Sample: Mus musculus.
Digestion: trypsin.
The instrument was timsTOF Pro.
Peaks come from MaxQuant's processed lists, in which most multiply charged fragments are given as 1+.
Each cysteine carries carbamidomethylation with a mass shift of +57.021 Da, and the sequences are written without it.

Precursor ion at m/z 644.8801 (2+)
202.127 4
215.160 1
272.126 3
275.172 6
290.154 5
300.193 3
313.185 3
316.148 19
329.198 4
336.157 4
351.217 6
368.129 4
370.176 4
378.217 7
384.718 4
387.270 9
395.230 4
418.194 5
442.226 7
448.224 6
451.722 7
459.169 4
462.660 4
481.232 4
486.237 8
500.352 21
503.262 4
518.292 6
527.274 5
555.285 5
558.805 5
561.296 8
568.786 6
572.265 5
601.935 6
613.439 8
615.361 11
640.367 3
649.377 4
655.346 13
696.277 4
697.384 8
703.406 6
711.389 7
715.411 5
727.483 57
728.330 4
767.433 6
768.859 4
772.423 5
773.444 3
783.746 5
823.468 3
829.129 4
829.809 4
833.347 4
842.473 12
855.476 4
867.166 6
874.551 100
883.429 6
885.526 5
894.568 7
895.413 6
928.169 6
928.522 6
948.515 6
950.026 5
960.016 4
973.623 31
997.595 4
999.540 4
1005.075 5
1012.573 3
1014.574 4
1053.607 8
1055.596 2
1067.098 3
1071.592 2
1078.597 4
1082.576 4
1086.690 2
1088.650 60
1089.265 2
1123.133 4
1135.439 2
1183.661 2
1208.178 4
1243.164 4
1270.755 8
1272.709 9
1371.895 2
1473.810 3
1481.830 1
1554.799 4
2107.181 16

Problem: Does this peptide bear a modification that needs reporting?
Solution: No, none.

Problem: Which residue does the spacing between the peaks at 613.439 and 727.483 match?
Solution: The gap comes to 114.044. The residue that fits is asparagine (N), residue mass 114.043.

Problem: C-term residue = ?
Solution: Arginine (R).

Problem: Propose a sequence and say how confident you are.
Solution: SLDVFNIILVR
Estimated probability: 0.99

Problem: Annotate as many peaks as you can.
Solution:
  874.55 y7
  1088.65 y9
  727.48 y6
  973.62 y8
  500.35 y4
  316.15 b3
  387.27 y3
  613.44 y5

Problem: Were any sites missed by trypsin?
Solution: It has none.

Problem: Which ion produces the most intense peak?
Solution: For m/z 874.551, the assignment is y7: the last 7 residues (FNIILVR), charge 1+.